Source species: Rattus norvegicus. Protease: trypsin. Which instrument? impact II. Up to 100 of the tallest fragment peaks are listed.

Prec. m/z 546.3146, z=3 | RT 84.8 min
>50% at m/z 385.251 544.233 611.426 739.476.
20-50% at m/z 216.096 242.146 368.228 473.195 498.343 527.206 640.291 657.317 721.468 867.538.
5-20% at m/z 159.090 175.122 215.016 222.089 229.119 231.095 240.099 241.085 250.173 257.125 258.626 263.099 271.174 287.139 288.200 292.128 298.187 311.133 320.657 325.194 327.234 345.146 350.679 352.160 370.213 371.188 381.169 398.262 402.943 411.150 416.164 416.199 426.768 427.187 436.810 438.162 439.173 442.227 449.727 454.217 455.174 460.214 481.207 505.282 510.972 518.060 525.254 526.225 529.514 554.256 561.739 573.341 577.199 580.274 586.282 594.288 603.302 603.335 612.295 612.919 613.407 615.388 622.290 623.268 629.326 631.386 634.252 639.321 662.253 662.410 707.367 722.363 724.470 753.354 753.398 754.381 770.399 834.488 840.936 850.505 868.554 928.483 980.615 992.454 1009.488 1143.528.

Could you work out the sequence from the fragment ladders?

At charge 3+, a precursor m/z of 546.3146 gives a neutral mass of 1635.922 Da.

y ions, from the C-terminus, starting at water plus a proton (19.018):
y1 175.122: +156.104 = R
y2 288.200: +113.078 = L/I
y3 385.251: +97.051 = P
y4 498.343: +113.092 = L/I
y5 611.426: +113.083 = L/I
y6 739.476: +128.050 = Q
y7 867.538: +128.062 = Q
y8 980.615: +113.077 = L/I
What is left from the last y ion to MH+: 656.31 = an open gap

The b ladder begins at 1.007 (a proton) and is read from the N-terminus:
b 473.195: +472.188 = an open gap
b 544.233: +71.038 = A
b 657.317: +113.084 = L/I
b 770.399: +113.082 = L/I

What the steps support is <472.188>ALLQQLLPLR; they leave the rest open. Leu and Ile weigh the same, so both are written L.

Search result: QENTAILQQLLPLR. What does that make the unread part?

472.188 = QENT (calculated 472.192)
Its calculated mass is 1635.931 Da, and the precursor gives 1635.922.

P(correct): 99%
Annotated peaks: 739.476 y6+ | 385.251 y3+ | 611.426 y5+ | 544.233 b5+ | 498.343 y4+ | 867.538 y7+ | 657.317 b6+ | 527.206 b5-NH3+ | 368.228 y3-NH3+ | 216.096 int. NT | 473.195 b4+ | 640.291 b6-NH3+ | 242.146 int. LQ | 175.122 y1+ | 850.505 y7-NH3+ | 240.099 b2-H2O+ | 629.326 a6+ | 257.125 int. QQ | 271.174 y2-NH3+ | 288.200 y2+ | 770.399 b7+ | 526.225 b5-H2O+ | 980.615 y8+ | 639.321 b6-H2O+ | 1009.488 b9-NH3+ | 241.085 b2-NH3+